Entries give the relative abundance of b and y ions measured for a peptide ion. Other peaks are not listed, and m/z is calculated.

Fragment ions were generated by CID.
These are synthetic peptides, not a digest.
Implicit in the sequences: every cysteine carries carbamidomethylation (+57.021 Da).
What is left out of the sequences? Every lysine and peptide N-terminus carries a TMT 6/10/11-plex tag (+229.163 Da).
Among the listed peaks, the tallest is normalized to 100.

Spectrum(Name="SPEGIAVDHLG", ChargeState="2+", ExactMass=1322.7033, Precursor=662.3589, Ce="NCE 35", m_z=np.array([317.202,326.182,441.209,540.278,543.298,568.301,600.319,611.315,624.843,713.403,781.420,784.440,883.509,998.536,1007.516,1135.594]), relInt=np.array([2,5,4,2,4,100,3,19,51,11,2,12,17,40,3,1]), label=["b1","y3","y4","y5","b3","b9²⁺","b4","y6","b10²⁺","b5","y8","b6","b7","b8","y10","b9"])

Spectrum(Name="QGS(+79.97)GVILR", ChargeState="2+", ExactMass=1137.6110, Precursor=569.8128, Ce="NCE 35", m_z=np.array([175.119,250.681,288.203,358.229,362.691,391.202,401.287,415.250,500.355,557.377,582.249,639.270,724.375,738.339,781.397,851.423,964.507]), relInt=np.array([22,2,31,15,1,1,83,10,10,100,4,3,4,64,4,31,34]), label=["y1","y4²⁺","y2","b1","y6²⁺","y7²⁺","y3","b2","y4","y5","b3","b4","y6","b5","y7","b6","b7"])

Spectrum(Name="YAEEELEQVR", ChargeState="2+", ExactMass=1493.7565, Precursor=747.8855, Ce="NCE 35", m_z=np.array([274.187,393.234,402.246,464.271,531.289,593.313,644.373,722.356,773.415,851.398,902.458,964.482,1031.500,1093.525,1102.537,1221.584,1320.652]), relInt=np.array([3,35,31,22,8,47,55,43,33,100,43,43,26,61,63,30,22]), label=["y2","b1","y3","b2","y4","b3","y5","b4","y6","b5","y7","b6","y8","b7","y9","b8","b9"])